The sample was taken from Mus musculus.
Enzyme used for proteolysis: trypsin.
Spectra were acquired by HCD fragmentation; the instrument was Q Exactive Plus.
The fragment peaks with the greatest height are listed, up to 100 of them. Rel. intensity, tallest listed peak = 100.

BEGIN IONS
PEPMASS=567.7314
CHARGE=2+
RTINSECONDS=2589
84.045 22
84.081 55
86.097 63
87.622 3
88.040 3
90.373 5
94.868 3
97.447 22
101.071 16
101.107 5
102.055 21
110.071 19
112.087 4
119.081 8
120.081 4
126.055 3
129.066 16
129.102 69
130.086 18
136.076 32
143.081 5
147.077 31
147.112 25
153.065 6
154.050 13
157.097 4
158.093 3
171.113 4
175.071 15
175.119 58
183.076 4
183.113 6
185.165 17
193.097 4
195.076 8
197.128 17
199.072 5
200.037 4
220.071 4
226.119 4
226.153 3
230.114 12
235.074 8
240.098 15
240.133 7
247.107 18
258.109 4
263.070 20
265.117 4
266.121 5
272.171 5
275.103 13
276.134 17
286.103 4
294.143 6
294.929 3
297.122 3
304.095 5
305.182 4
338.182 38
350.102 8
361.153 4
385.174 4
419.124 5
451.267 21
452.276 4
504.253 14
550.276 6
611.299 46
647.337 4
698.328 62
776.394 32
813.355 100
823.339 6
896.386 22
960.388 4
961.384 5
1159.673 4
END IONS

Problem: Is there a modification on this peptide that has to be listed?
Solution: Yes, specifically oxidation on M3 and carbamidomethylation on C6.

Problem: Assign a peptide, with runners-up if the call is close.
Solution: SSM[Oxidation]DSC[Carbamidomethyl]LYR 99%

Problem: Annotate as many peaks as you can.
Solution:
y1: 175.12
y2: 338.18
y3: 451.27
y4: 611.30
y5: 698.33
y6: 813.36
y7: 960.39
b2: 175.07
y1-NH3: 158.09
y7-CH4SO: 896.39
b3-CH4SO: 258.11
b3-H2O: 304.10
b4-H2O: 419.12
a2: 147.08
int. SM[Oxidation]: 235.07
int. M[Oxidation]D: 263.07
int. SM[Oxidation]D: 350.10
int. SC[Carbamidomethyl]L: 361.15
imm. L/I: 86.10
imm. D: 88.04
imm. R-NH3: 112.09
imm. Y: 136.08
y7 isotope: 961.38

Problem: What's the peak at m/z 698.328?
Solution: Peak m/z 698.328 -> y5: the last 5 residues (SCLYR), charge 1+.

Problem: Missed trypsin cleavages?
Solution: None present.

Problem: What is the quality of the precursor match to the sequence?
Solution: The m/z calculates to 567.7313, so the error is +0.1 ppm.

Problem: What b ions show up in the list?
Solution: b2.